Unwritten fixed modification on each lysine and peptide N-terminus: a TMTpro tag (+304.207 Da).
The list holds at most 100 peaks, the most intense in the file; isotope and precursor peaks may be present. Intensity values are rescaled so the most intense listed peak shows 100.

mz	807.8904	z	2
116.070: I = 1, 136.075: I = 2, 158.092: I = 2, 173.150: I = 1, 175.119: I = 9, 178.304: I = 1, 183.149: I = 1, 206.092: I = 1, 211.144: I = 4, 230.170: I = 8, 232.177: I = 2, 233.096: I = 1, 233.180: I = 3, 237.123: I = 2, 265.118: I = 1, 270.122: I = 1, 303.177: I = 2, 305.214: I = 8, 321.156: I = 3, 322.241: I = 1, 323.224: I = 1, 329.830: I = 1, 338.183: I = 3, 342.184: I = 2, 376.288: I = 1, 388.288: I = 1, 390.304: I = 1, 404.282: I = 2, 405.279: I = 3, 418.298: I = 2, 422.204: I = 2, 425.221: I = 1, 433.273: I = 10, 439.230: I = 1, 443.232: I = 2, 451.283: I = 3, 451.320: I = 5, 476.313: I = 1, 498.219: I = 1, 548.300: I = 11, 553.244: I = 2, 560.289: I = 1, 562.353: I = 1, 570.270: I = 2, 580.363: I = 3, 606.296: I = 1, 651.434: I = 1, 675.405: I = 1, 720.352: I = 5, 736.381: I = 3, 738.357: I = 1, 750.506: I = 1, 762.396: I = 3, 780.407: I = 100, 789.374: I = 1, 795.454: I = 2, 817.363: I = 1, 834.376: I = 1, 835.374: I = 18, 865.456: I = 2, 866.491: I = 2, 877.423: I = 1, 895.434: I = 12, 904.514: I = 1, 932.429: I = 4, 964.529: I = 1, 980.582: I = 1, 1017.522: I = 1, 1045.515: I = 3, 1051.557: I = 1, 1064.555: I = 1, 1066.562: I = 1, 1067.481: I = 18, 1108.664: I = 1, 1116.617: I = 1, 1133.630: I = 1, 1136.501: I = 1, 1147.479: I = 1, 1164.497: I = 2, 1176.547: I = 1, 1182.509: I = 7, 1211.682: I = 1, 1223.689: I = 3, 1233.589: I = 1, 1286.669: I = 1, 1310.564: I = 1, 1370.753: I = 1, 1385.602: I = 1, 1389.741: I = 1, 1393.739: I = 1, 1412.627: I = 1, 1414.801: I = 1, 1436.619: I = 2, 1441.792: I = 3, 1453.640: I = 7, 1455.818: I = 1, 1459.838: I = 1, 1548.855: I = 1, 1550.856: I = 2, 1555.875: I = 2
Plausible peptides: {"QN[+0.9840]GDDPLMTYR": "99%"}
Formula: C62[13C]7H108N16[15N]2O24S
Monoisotopic mass: 1613.7680 Da
Error: -1.1 ppm
Bond coverage: 9 of 10
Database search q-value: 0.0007
Protein's organism: Mus musculus
Observed mass: 1613.766 Da
Identified fragments: imm Y (136.075), y1-NH3 (158.092), y1 (175.119), internal PL-CO (183.149), internal PL (211.144), internal MT (233.096), internal TY-CO (237.123), internal TY (265.118), intact tag (305.214), y2-NH3 (321.156), y2 (338.183), y5++ (342.184), a1 (405.279), y3-NH3 (422.204), b1 (433.273), y3 (439.230), internal PLMT (443.232), b2 (548.300), y4-NH3 (553.244), y4 (570.270), internal PLMTY (606.296), b4 (720.352), y6-H2O (762.396), y6 (780.407), b5-H2O (817.363), b5 (835.374), y7-H2O (877.423), y7 (895.434), b6 (932.429), a7 (1017.522), b7 (1045.515), y9 (1067.481), y10-H2O (1164.497), b8 (1176.547), y10 (1182.509)

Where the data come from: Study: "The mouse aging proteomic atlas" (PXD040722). The sample comes from Mus musculus. Sample conditions: strain: C57BL/6J; genotype: wild type; mixed in run: ages 6, 15, 24 and 30 months. Digest: trypsin. Instrument used: Orbitrap Fusion Lumos.